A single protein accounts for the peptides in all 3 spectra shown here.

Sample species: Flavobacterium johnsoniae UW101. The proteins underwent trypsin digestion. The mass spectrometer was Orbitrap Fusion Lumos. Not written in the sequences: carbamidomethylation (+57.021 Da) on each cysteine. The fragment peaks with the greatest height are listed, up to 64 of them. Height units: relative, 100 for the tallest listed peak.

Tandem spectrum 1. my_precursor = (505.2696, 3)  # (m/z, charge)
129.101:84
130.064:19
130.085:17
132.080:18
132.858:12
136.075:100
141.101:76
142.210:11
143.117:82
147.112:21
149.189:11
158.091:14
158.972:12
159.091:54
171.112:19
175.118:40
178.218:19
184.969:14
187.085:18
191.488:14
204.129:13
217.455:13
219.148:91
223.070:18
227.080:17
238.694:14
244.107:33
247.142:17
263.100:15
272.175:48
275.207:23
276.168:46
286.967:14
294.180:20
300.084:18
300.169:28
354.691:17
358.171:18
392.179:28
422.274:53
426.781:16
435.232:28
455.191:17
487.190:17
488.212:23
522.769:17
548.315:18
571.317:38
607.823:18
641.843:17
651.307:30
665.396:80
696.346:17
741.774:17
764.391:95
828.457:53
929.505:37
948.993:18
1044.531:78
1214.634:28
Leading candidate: IWGIDTYGSVFKK, 99%
What each peak is:
129.101:84 [y(1)-H2O+]
130.064:19 [?]
130.085:17 [y(1)-NH3+]
132.080:18 [?]
132.858:12 [?]
136.075:100 [Imm-Y]
141.101:76 [?]
142.210:11 [?]
143.117:82 [?]
147.112:21 [y(1)+]
149.189:11 [?]
158.091:14 [?]
158.972:12 [?]
159.091:54 [Imm-W]
171.112:19 [?]
175.118:40 [?]
178.218:19 [?]
184.969:14 [?]
187.085:18 [?]
191.488:14 [?]
204.129:13 [?]
217.455:13 [?]
219.148:91 [?]
223.070:18 [?]
227.080:17 [?]
238.694:14 [?]
244.107:33 [?]
247.142:17 [?]
263.100:15 [?]
272.175:48 [a(2)+]
275.207:23 [y(2)+]
276.168:46 [?]
286.967:14 [?]
294.180:20 [?]
300.084:18 [?]
300.169:28 [b(2)+]
354.691:17 [?]
358.171:18 [?]
392.179:28 [?]
422.274:53 [y(3)+]
426.781:16 [?]
435.232:28 [?]
455.191:17 [?]
487.190:17 [?]
488.212:23 [?]
522.769:17 [y(9)++]
548.315:18 [?]
571.317:38 [?]
607.823:18 [y(11)++]
641.843:17 [?]
651.307:30 [?]
665.396:80 [y(6)+]
696.346:17 [?]
741.774:17 [?]
764.391:95 [?]
828.457:53 [y(7)+]
929.505:37 [y(8)+]
948.993:18 [?]
1044.531:78 [y(9)+]
1214.634:28 [y(11)+]

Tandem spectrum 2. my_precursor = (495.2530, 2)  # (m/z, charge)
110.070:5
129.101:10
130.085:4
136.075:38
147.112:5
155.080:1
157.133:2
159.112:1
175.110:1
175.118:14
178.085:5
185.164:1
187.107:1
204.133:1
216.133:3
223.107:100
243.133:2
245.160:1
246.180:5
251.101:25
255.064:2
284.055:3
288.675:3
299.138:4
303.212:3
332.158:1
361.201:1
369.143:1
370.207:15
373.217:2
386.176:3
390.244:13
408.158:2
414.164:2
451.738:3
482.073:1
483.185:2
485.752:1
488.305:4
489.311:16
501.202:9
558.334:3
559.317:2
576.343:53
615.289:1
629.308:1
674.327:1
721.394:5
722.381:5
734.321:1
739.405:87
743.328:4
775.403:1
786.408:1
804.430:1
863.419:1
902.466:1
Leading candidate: SYYSVSKR, 99%
What each peak is:
110.070:5 [?]
129.101:10 [?]
130.085:4 [?]
136.075:38 [Imm-Y]
147.112:5 [?]
155.080:1 [?]
157.133:2 [?]
159.112:1 [internal SV-CO]
175.110:1 [?]
175.118:14 [y(1)+]
178.085:5 [?]
185.164:1 [?]
187.107:1 [internal SV]
204.133:1 [?]
216.133:3 [internal SK]
223.107:100 [a(2)+]
243.133:2 [?]
245.160:1 [y(4)++]
246.180:5 [?]
251.101:25 [b(2)+]
255.064:2 [?]
284.055:3 [?]
288.675:3 [y(5)++]
299.138:4 [?]
303.212:3 [y(2)+]
332.158:1 [?]
361.201:1 [y(6)-H2O++]
369.143:1 [?]
370.207:15 [y(6)++]
373.217:2 [y(3)-NH3+]
386.176:3 [?]
390.244:13 [y(3)+]
408.158:2 [?]
414.164:2 [b(3)+]
451.738:3 [y(7)++]
482.073:1 [?]
483.185:2 [b(4)-H2O+]
485.752:1 [?]
488.305:4 [?]
489.311:16 [y(4)+]
501.202:9 [?]
558.334:3 [y(5)-H2O+]
559.317:2 [y(5)-NH3+]
576.343:53 [y(5)+]
615.289:1 [?]
629.308:1 [?]
674.327:1 [?]
721.394:5 [y(6)-H2O+]
722.381:5 [y(6)-NH3+]
734.321:1 [?]
739.405:87 [y(6)+]
743.328:4 [?]
775.403:1 [?]
786.408:1 [?]
804.430:1 [?]
863.419:1 [?]
902.466:1 [y(7)+]

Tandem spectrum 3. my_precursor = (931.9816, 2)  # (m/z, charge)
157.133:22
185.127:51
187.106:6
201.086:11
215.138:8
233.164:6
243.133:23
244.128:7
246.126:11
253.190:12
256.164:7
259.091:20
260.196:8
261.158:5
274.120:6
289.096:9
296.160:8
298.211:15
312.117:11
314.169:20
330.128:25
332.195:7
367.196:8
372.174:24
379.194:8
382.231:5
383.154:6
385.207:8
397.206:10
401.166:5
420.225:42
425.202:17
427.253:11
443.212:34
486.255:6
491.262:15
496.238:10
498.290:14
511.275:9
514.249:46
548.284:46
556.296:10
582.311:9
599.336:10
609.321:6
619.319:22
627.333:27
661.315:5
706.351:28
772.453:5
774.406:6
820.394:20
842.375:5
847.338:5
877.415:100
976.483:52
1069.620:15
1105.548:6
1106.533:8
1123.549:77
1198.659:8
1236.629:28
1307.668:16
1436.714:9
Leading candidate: IALEEAIFVGNSAGACIK, 99%
What each peak is:
157.133:22 [a(2)+]
185.127:51 [b(2)+]
187.106:6 [?]
201.086:11 [internal EA]
215.138:8 [internal LE-CO]
233.164:6 [internal IF-CO]
243.133:23 [internal LE]
244.128:7 [?]
246.126:11 [internal CI-CO]
253.190:12 [?]
256.164:7 [?]
259.091:20 [internal EE]
260.196:8 [y(2)+]
261.158:5 [internal IF]
274.120:6 [internal CI]
289.096:9 [internal GAC]
296.160:8 [internal ALE-H2O]
298.211:15 [b(3)+]
312.117:11 [internal EEA-H2O]
314.169:20 [internal ALE]
330.128:25 [internal EEA]
332.195:7 [internal AIF]
367.196:8 [?]
372.174:24 [internal LEE]
379.194:8 [?]
382.231:5 [?]
383.154:6 [?]
385.207:8 [?]
397.206:10 [?]
401.166:5 [?]
420.225:42 [y(3)+]
425.202:17 [?]
427.253:11 [b(4)+]
443.212:34 [internal ALEE]
486.255:6 [?]
491.262:15 [y(4)+]
496.238:10 [?]
498.290:14 [?]
511.275:9 [?]
514.249:46 [?]
548.284:46 [y(5)+]
556.296:10 [b(5)+]
582.311:9 [?]
599.336:10 [a(6)+]
609.321:6 [b(6)-H2O+]
619.319:22 [y(6)+]
627.333:27 [b(6)+]
661.315:5 [?]
706.351:28 [y(7)+]
772.453:5 [?]
774.406:6 [?]
820.394:20 [y(8)+]
842.375:5 [?]
847.338:5 [?]
877.415:100 [y(9)+]
976.483:52 [y(10)+]
1069.620:15 [?]
1105.548:6 [y(11)-H2O+]
1106.533:8 [y(11)-NH3+]
1123.549:77 [y(11)+]
1198.659:8 [?]
1236.629:28 [y(12)+]
1307.668:16 [y(13)+]
1436.714:9 [y(14)+]

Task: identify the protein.
Cystathionine beta-synthase (Fjoh_1927, A5FIK4).

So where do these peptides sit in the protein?
SYYSVSKR (127-134), IWGIDTYGSVFKK (202-214), IALEEAIFVGNSAGACIK (266-283).

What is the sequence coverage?
Of the 453 residues in the protein, the peptides cover 39, or 9%.